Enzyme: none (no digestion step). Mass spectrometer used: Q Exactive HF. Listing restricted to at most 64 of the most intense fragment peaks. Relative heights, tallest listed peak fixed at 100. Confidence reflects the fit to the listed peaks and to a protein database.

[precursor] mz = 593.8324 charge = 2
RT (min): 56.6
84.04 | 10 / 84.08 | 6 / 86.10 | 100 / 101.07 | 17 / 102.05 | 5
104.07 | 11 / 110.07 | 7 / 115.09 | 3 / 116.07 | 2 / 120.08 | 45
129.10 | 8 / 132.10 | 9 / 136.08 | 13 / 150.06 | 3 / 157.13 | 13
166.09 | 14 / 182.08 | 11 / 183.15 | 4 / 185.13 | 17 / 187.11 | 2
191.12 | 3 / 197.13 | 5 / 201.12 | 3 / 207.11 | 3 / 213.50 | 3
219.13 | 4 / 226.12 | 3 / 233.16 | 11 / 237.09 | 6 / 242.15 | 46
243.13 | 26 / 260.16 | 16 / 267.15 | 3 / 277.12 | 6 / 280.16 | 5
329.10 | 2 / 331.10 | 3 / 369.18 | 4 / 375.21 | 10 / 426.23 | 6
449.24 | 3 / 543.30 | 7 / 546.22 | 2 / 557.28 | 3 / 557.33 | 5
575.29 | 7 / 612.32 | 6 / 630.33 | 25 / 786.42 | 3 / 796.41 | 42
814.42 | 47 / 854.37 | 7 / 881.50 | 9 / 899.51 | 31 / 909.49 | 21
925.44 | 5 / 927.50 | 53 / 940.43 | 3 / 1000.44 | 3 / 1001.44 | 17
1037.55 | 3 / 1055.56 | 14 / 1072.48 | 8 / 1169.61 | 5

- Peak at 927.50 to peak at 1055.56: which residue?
  Taking the difference yields 128.06, in agreement with glutamine (Q), residue mass 128.06.

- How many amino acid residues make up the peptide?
  11 residues long.

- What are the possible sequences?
  FARPASPSLQL (confidence 99%)

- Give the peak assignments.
  imm. Q-NH3 at 84.04; imm. L/I at 86.10; imm. Q at 101.07; imm. F at 120.08; y1 at 132.10; a2 at 191.12; internal SL at 201.12; y2-H2O at 242.15; y2-NH3 at 243.13; y2 at 260.16; b3 at 375.21; internal PSLQ at 426.23; b5 at 543.30; y5 at 557.33; b6-H2O at 612.32; b6 at 630.33; a8 at 786.42; b8-H2O at 796.41; b8 at 814.42; a9 at 899.51; b9-H2O at 909.49; b9 at 927.50; b10-H2O at 1037.55; b10 at 1055.56

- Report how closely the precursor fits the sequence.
  -0.3 ppm, based on a calculated m/z of 593.8326.